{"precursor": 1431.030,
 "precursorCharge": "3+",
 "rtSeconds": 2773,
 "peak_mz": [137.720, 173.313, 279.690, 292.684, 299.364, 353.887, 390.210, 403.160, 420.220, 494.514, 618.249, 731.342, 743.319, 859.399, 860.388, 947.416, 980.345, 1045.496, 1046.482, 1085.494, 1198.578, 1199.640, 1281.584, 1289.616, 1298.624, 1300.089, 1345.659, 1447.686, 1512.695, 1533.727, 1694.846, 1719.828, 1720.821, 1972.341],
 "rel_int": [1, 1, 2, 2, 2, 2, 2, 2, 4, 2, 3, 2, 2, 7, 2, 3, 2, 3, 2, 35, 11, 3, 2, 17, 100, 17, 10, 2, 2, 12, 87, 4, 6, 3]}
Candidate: LEMGGLAPTQTLEPTREYQNTQLSVSTFLPEQSSHGTSR
Estimated confidence: 60%
Measured neutral mass: 4290.068 Da
Annotated peaks: 420.220 [y4], 731.342 [y7], 859.399 [y8], 1085.494 [y10], 1198.578 [y11], 1289.616 [y23-H2O++], 1298.624 [y23++], 1345.659 [y12], 1533.727 [y14], 1719.828 [y16], 1720.821 [y16 13C]

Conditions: The biological source of the sample is Homo sapiens. Fragmentation by HCD.